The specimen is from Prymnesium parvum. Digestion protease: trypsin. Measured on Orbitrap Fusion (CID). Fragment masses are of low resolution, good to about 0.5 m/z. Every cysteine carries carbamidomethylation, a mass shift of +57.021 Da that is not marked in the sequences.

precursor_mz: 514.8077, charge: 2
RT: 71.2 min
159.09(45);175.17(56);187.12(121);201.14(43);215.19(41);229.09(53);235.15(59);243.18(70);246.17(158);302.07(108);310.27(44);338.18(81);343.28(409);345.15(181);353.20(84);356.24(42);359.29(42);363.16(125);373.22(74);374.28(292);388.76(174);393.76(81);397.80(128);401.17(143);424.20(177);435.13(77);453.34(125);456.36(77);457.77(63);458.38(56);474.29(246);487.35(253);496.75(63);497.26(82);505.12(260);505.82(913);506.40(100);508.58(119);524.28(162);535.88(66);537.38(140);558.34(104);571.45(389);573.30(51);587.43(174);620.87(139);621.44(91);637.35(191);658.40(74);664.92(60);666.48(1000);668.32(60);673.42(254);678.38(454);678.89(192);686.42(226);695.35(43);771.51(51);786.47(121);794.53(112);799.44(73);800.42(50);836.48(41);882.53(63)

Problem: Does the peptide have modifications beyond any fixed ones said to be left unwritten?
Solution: None to report.

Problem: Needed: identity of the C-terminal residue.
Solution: Lysine, i.e. K.

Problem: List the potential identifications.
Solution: FSQPLLPVK
Probability correct: 0.99

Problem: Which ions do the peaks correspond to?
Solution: 246.17 y2, 343.28 y3, 456.36 y4, 666.48 y6, 794.53 y7, 397.80 y7^2, 235.15 b2, 363.16 b3, 573.30 b5, 686.42 b6, 882.53 b8, 345.15 b3-H2O, 668.32 b6-H2O, 658.40 a6, 505.82 prec-H2O^2

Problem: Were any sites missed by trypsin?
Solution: No missed cleavages.

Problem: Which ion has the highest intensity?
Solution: Identity of m/z 666.48: y6 - the last 6 residues (PLLPVK), charge 1+.

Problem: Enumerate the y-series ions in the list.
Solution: y2, y3, y4, y6 and y7.

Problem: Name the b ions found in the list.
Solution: b2, b3, b5, b6 and b8.